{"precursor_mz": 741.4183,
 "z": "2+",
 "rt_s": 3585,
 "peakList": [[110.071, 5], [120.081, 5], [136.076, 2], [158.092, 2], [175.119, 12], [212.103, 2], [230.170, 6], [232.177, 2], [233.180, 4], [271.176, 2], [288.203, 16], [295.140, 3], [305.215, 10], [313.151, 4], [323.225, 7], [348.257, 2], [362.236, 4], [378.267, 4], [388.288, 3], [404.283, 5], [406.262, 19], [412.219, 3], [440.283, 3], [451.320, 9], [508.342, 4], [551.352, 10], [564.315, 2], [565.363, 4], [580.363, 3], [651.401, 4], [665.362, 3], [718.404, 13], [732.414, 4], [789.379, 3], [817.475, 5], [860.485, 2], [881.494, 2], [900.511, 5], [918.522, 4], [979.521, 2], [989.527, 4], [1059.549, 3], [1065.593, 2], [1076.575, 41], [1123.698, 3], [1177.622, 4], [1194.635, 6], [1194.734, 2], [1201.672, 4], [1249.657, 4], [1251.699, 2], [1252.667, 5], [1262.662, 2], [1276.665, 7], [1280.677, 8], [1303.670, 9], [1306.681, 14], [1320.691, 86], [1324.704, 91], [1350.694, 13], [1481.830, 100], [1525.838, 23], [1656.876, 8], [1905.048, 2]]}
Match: (tmtpro)-TPSQVTFEIR, very high
Mods: a TMTpro tag on the N-terminus
Elemental formula: C60[13C]7H109N15[15N]2O20
Calculated monoisotopic mass: 1480.8210 Da
Matched intensity: 42%
Bond coverage: 8 of 9
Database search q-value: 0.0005
Source protein: Glycerophosphocholine phosphodiesterase GPCPD1 (Gpcpd1, Q80VJ4)
Protein's organism: Rattus norvegicus
Measured neutral mass: 1480.822 Da
What each peak is:
120.081 immonium F
158.092 y1-NH3
175.119 y1
271.176 y2-NH3
288.203 y2
295.140 int PSQ-H2O
305.215 intact tag
313.151 int PSQ
378.267 a1
406.262 b1
412.219 int PSQV
564.315 y4
665.362 y5
718.404 b4
732.414 prec-H2O++
817.475 b5
900.511 b6-H2O
918.522 b6
979.521 y8
1059.549 y9-NH3
1065.593 b7
1076.575 y9
1194.635 b8
1481.830 prec

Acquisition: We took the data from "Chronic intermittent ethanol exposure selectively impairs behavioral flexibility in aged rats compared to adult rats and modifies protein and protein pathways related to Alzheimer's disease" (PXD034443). The specimen is from Rattus norvegicus. Recorded for this sample: material: hippocampus; time: aged (70 weeks old at start); tmt mix: ethanol gavage and water gavage rats; fraction: 1. The protease here was trypsin. The mass spectrometer was Q Exactive HF.